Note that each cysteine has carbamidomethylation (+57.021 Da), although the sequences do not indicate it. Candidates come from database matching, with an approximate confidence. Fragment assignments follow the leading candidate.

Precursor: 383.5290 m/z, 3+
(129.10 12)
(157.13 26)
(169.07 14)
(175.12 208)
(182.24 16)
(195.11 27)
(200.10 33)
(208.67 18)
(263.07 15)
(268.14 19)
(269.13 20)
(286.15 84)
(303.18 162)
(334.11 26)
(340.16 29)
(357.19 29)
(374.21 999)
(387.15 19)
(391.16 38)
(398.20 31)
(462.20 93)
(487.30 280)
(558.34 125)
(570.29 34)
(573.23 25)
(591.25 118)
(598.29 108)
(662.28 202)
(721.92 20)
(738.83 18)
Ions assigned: 175.12 y1, 303.18 y2, 374.21 y3, 487.30 y4, 558.34 y5, 391.16 b3, 462.20 b4, 591.25 b5, 662.28 b6, 286.15 y2-NH3, 357.19 y3-NH3, 398.20 b4-CH4SO, 573.23 b5-H2O, 598.29 b6-CH4SO, 200.10 int. AQ, 263.07 int. M[Oxidation]D, 334.11 int. M[Oxidation]DA, 387.15 int. DAEA
Suggested sequence: KM[Oxidation]DAEAIAQR (confidence 0.99)
Modified residues: oxidation on M2 | Formula: C46H81N15O17S | Matched intensity: 91% | Bonds covered: 7 of 9 | Measured neutral mass: 1147.565 Da | Residues whose order the peaks leave open: K1-D3

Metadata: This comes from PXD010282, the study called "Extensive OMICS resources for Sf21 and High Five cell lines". Organisms in this study: Spodoptera frugiperda and Trichoplusia ni. Proteins were proteolysed with trypsin. Multiply charged fragments may be listed at their singly charged m/z, since the data were charge-deconvoluted.